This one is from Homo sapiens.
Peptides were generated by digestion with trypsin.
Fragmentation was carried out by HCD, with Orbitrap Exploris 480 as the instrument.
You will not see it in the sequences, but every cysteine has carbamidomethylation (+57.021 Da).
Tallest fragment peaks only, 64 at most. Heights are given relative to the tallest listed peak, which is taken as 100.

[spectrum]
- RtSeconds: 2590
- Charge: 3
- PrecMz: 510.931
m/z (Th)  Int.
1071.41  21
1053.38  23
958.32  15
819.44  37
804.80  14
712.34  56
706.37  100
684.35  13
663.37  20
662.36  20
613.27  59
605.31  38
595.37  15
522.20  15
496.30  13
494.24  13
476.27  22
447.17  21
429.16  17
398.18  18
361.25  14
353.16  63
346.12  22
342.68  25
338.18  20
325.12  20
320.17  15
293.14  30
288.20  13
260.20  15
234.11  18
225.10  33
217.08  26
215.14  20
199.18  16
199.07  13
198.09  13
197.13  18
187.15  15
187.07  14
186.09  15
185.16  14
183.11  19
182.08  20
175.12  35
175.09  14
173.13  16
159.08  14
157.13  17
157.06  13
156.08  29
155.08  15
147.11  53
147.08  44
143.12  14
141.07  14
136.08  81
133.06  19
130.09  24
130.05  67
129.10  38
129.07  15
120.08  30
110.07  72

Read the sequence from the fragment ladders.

A precursor at m/z 510.931 with charge 3+ means a neutral mass of 1529.771 Da.

Reading from the C-terminal end, the y series starts at water plus a proton (19.018):
y1 147.11: +128.09 = K
y2 260.20: +113.09 = L/I
y3 361.25: +101.05 = T
y4 476.27: +115.02 = D
y5 605.31: +129.04 = E
y6 706.37: +101.06 = T
y7 819.44: +113.07 = L/I
What is left from the last y ion to MH+: 711.34 = a gap that this step does not resolve

Here is the b series, read from the N-terminus and starting from a proton (1.007):
b(n) 353.16: +352.15 = a gap that this step does not resolve
b(n) 613.27: +260.11 = a gap (could be L/I + M(+15.99), or P + Y, in either order)
b(n) 712.34: +99.07 = V

Putting the steps together: (352.15 Da)(260.11 Da)VLTEDTLK. This is not a full sequence. Leu and Ile weigh the same, so both are written L.

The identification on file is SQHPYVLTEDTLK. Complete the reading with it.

SQH accounts for the 352.15 gap (calc. 352.150).
PY accounts for the 260.11 gap (calc. 260.116).
Total: 1529.773 Da calculated, 1529.771 Da from the precursor.

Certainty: secure
Ion assignments:
110.07	H immonium
129.10	y1-H2O
130.09	y1-NH3
136.08	Y immonium
147.11	y1
198.09	b2-H2O
199.07	b2-NH3
260.20	y2
346.12	internal TED
353.16	b3
361.25	y3
398.18	internal HPY
447.17	internal TEDT
476.27	y4
605.31	y5
613.27	b5
684.35	a6
706.37	y6
712.34	b6
819.44	y7